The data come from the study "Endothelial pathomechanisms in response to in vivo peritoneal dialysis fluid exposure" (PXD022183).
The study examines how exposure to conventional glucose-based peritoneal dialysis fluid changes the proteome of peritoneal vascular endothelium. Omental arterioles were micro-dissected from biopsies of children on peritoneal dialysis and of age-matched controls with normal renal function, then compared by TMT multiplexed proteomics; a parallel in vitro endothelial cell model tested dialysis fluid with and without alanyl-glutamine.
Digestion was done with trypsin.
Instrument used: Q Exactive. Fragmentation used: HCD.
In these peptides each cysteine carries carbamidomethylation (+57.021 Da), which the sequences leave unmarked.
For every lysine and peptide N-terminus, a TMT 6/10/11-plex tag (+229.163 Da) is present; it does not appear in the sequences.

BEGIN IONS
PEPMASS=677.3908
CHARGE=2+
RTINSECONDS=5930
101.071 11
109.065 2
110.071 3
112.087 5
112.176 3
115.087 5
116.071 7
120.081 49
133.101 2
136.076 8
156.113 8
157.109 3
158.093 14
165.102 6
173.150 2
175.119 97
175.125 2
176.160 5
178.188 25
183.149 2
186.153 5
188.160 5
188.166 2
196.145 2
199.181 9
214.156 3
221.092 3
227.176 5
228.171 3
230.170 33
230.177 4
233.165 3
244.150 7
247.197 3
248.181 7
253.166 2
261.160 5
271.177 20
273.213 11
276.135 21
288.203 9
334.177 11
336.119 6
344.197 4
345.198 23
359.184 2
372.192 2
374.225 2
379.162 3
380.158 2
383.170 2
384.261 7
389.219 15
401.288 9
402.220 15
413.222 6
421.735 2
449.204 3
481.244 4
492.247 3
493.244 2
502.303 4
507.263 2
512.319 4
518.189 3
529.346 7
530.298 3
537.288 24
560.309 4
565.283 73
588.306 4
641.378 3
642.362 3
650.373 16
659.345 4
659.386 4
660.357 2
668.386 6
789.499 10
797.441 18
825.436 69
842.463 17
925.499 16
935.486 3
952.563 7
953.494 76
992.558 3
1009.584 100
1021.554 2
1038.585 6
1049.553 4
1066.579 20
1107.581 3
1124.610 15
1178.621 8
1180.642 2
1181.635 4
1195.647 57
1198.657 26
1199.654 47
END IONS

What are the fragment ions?
- imm Q, 101.071
- imm R-NH3, 112.087
- imm F, 120.081
- imm Y, 136.076
- y1-H2O, 157.109
- y1-NH3, 158.093
- y1, 175.119
- int. LL-CO, 199.181
- int. GY, 221.092
- int. LL, 227.176
- cleaved tag, 230.170
- int. LF-CO, 233.165
- int. LF, 261.160
- y2-NH3, 271.177
- int. FQ, 276.135
- y2, 288.203
- int. GYL, 334.177
- b1, 345.198
- a2, 374.225
- y3-NH3, 384.261
- int. LFQ, 389.219
- y3, 401.288
- b2, 402.220
- int. GYLF, 481.244
- int. LFQL, 502.303
- y4-NH3, 512.319
- y4, 529.346
- a3, 537.288
- b3, 565.283
- y5-NH3, 659.386
- b4-H2O, 660.357
- p-H2O²⁺, 668.386
- y6, 789.499
- a5, 797.441
- b5, 825.436
- a6, 925.499
- b6-H2O, 935.486
- y7, 952.563
- b6, 953.494
- y8-NH3, 992.558
- y8, 1009.584
- a7, 1038.585
- b7-NH3, 1049.553
- b7, 1066.579

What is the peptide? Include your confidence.
DGYLFQLLR
Confidence: 0.99
Other candidates: none close

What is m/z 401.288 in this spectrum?
Ion y3 is the peak at m/z 401.288: the last 3 residues (LLR), charge 1+.

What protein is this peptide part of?
Histidine-rich glycoprotein (HRG, P04196), residues 44 to 52.

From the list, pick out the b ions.
b1, b2, b3, b5, b6 and b7.